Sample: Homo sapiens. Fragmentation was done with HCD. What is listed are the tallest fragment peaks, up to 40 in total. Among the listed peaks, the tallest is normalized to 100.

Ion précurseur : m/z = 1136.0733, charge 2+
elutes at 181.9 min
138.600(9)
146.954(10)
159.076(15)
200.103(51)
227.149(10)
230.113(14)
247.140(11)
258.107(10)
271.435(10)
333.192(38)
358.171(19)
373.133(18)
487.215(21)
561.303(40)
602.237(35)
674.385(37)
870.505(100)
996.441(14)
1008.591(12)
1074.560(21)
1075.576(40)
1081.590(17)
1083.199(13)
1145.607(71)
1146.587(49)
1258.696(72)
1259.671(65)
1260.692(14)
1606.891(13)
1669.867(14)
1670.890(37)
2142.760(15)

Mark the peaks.
y2 at 333.192, y4 at 561.303, y5 at 674.385, y7 at 870.505, y9 at 1074.560, y10 at 1145.607, y11 at 1258.696, y15 at 1669.867, b2 at 159.076, b3 at 230.113, b4 at 358.171, b5 at 487.215, b6 at 602.237, b10-NH3 at 996.441, int AQ at 200.103, int QE at 258.107, int QED at 373.133

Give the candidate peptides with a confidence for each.
SAAQEDPNSIIAGM(ox)PVLEVWK
Confidence in the match: very strong

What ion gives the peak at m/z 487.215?
m/z 487.215 is b5: the first 5 residues (SAAQE), charge 1+.